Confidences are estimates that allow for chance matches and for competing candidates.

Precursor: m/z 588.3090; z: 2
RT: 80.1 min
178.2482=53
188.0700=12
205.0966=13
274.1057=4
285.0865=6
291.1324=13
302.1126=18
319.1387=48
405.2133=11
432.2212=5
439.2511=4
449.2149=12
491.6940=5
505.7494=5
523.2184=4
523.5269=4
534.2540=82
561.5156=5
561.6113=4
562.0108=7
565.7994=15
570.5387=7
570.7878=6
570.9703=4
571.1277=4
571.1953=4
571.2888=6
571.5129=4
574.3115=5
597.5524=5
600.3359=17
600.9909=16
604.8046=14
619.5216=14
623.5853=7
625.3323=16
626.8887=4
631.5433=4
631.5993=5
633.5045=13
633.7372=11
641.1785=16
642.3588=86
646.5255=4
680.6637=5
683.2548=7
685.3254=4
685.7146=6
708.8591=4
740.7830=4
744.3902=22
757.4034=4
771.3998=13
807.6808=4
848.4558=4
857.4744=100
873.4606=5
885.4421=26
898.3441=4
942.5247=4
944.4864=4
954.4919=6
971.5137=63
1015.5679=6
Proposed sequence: KEFEPLLNW, 99%
Chemical formula: C57H82N12O15; Calculated mass: 1174.6023 Da; Explained intensity: 54%; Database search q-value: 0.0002; Source protein: Endoplasmin (HSP90B1, P14625); Protein positions: 613-621
Interpreted peaks:
| m/z | ion |
|---|---|
| 205.0966 | y_1+ |
| 302.1126 | y_2-NH3+ |
| 319.1387 | y_2+ |
| 405.2133 | b_3+ |
| 432.2212 | y_3+ |
| 534.2540 | b_4+ |
| 625.3323 | y_5-NH3+ |
| 642.3588 | y_5+ |
| 744.3902 | b_6+ |
| 771.3998 | y_6+ |
| 857.4744 | b_7+ |
| 954.4919 | b_8-NH3+ |
| 971.5137 | b_8+ |

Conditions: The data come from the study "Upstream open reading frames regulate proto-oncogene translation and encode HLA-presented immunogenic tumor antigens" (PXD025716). Organism: Homo sapiens. Sample details: material: CD34-enriched hematopoietic progenitor cells from mobilized blood; clinical group: benign (no hematological malignancy); extract: HLA class I peptides (W6/32 immunoaffinity); method: nano-LC-MS/MS, Orbitrap Fusion Lumos, CID, positive. No digest: the peptides were measured without adding a protease. The peptide ions were fragmented by CID.